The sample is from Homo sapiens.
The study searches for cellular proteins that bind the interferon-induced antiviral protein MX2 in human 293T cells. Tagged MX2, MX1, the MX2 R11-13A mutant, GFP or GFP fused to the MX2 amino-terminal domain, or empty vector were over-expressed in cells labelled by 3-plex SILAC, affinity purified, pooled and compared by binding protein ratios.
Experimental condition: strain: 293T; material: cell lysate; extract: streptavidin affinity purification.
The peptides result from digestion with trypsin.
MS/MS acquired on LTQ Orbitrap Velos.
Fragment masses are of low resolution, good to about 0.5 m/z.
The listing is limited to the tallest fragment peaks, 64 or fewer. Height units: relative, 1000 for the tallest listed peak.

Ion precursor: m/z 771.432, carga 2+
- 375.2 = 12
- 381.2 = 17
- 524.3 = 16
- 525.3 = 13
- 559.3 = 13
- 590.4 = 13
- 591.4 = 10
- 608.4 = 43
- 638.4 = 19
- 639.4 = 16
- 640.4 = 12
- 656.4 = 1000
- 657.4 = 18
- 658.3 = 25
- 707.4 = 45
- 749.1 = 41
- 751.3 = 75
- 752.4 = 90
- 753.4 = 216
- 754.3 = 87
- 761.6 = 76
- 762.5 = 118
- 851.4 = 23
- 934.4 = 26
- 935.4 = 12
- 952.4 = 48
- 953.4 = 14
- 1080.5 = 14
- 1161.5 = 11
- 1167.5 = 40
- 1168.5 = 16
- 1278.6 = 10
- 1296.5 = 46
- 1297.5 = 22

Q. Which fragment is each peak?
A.
mz,ion
375.2,b3+
381.2,y3+
608.4,y5+
762.5,precursor-H2O++
851.4,y7+
952.4,y8+
953.4,y8+ iso1
1167.5,y10+
1168.5,y10+ iso1
1278.6,y11-H2O+
1296.5,y11+
1297.5,y11+ iso1

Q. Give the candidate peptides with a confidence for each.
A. LK[+4.0251]ESQTQDNITVR[+6.0201]
Estimated confidence: 99%

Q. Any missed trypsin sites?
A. No missed cleavages.